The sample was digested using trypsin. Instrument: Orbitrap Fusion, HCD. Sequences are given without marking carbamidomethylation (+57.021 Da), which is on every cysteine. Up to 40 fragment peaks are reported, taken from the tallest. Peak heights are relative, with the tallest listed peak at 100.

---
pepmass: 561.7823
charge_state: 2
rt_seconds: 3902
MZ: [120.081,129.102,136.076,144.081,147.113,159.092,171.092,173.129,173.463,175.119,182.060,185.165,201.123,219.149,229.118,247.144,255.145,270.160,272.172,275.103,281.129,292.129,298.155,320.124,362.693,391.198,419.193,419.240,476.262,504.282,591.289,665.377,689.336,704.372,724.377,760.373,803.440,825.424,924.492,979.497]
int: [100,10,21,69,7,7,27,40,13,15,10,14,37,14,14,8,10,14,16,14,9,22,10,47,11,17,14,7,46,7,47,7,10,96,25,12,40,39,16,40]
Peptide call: N[Deamidated]GFVLDGFPR
How sure: secure
Modifications: deamidation on N1
Formula: C52H75N13O15
Calculated monoisotopic mass: 1121.5506 Da
Precursor mass error: -0.5 ppm
Intensity explained: 56%
Cleavages seen: 7 of 9
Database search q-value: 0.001
Order taken from the database: N1-F3
Fragment annotation:
immonium F: 120.081
y1: 175.119
int(LD-CO): 201.123
int(FV-CO): 219.149
int(LD): 229.118
int(FV): 247.144
y2-NH3: 255.145
y2: 272.172
a3: 292.129
b3: 320.124
a4: 391.198
b4: 419.193
y3: 419.240
y4: 476.262
y5: 591.289
y6: 704.372
y7: 803.440